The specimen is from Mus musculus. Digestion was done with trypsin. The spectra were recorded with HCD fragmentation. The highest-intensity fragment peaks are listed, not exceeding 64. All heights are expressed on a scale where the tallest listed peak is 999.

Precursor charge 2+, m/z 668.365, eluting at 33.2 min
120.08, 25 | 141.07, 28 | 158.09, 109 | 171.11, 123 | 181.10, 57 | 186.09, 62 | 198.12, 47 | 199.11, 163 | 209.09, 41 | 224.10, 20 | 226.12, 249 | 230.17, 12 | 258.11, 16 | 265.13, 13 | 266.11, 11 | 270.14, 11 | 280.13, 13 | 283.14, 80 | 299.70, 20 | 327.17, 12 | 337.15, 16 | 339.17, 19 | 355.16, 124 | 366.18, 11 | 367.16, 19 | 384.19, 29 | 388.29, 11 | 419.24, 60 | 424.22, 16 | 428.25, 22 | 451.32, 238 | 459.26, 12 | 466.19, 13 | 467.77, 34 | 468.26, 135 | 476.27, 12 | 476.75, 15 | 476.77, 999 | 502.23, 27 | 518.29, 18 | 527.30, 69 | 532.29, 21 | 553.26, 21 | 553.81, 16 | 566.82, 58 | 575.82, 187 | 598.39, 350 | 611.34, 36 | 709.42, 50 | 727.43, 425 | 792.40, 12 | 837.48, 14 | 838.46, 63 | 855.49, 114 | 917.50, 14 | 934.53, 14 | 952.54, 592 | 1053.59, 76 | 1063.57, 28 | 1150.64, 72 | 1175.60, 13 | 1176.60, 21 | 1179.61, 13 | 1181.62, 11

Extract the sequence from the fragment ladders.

Precursor neutral mass is 1334.715 Da (m/z 668.365, charge state 2+).

The y series is read from the C-terminus and starts from water plus a proton (19.018):
y1 451.32: +432.30 = K(+304.21)
y2 598.39: +147.07 = F
y3 727.43: +129.04 = E
y4 855.49: +128.06 = Q
y5 952.54: +97.05 = P
y6 1053.59: +101.05 = T
y7 1150.64: +97.05 = P
Step from the last y ion to MH+: 185.08 = maybe A + N, or G + Q; order not shown

b ladder as read from the N-terminus, with a proton (1.007) as the base:
b2 186.09: +185.08 = maybe A + N, or G + Q; order not shown
b3 283.14: +97.05 = P
b4 384.19: +101.05 = T

From these steps alone: <gap 185.08>PTPQEFK[TMTpro].

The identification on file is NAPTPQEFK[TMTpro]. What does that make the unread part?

NA accounts for the 185.08 gap (calc. 185.080).
The whole peptide comes to 1334.716 Da, against 1334.715 measured.

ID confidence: near certain
Annotation:
F immonium	120.08
a2	158.09
int PT-CO	171.11
int PT-H2O	181.10
b2	186.09
int PQ-CO	198.12
int PT	199.11
int PQ	226.12
int QE	258.11
b3-H2O	265.13
b3-NH3	266.11
int APT	270.14
b3	283.14
int TPQ	327.17
int PQE-H2O	337.15
int PQE	355.16
b4-H2O	366.18
b4-NH3	367.16
b4	384.19
y4-H2O 2+	419.24
int PTPQ	424.22
y4 2+	428.25
y1	451.32
y5-H2O 2+	467.77
y5-NH3 2+	468.26
y5 2+	476.77
int PQEF	502.23
y6-H2O 2+	518.29
y6 2+	527.30
int PTPQE	553.26
y7-H2O 2+	566.82
y7 2+	575.82
y2	598.39
y8 2+	611.34
y3-H2O	709.42
y3	727.43
y4-H2O	837.48
y4-NH3	838.46
y4	855.49
y5-H2O	934.53
y5	952.54
y6	1053.59
y7	1150.64